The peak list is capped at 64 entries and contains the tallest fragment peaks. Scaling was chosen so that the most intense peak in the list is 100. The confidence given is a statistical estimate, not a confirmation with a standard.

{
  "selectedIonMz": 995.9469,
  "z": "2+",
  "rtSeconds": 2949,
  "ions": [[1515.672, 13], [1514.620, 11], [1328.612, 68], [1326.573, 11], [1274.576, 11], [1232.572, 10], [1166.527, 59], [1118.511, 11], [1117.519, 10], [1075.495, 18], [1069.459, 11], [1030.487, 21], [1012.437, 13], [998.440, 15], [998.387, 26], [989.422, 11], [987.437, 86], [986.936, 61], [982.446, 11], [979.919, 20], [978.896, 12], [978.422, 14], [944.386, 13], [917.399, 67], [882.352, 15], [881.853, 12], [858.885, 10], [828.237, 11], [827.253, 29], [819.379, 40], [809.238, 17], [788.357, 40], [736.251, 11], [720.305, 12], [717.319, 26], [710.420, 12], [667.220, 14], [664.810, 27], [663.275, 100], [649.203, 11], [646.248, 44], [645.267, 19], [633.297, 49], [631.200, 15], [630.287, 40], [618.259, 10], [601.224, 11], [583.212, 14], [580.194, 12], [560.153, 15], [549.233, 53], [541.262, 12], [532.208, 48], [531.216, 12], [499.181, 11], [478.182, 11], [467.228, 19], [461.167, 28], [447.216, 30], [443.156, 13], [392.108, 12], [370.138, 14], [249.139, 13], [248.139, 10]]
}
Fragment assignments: b(6) at 663.28, prec-NH3++ at 987.44, y(11) at 1328.61, y(7) at 917.40, prec-H2O++ at 986.94, b(5) at 549.23, b(5)-NH3 at 532.21, b(6)-NH3 at 646.25, y(4) at 630.29, y(6) at 788.36, b(4)-NH3 at 461.17, y(11)++ at 664.81, y(5) at 717.32, y(8) at 1030.49, b(6)-H2O at 645.27, y(3) at 467.23, b(9)-NH3 at 944.39, internal PNSIE at 541.26, b(5)-H2O at 531.22, b(12) at 1274.58, y(9) at 1117.52, a(2) at 248.14
Likeliest peptide: QFSDANPNSIEASYYER
Posterior probability: 99%
Mods: none
Theoretical neutral mass: 1989.8704 Da
Precursor mass error: +4.4 ppm
Matched intensity: 54%
Bond coverage: 9 of 16
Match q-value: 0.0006
Measured neutral mass: 1989.879 Da
Stretches of unproven order: Q1-A5, P7-N8, Y15-R17

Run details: Organism of origin: Adineta vaga. Experimental condition: material: whole animal soluble protein extract. Protein cleavage by trypsin. Spectra from timsTOF Pro.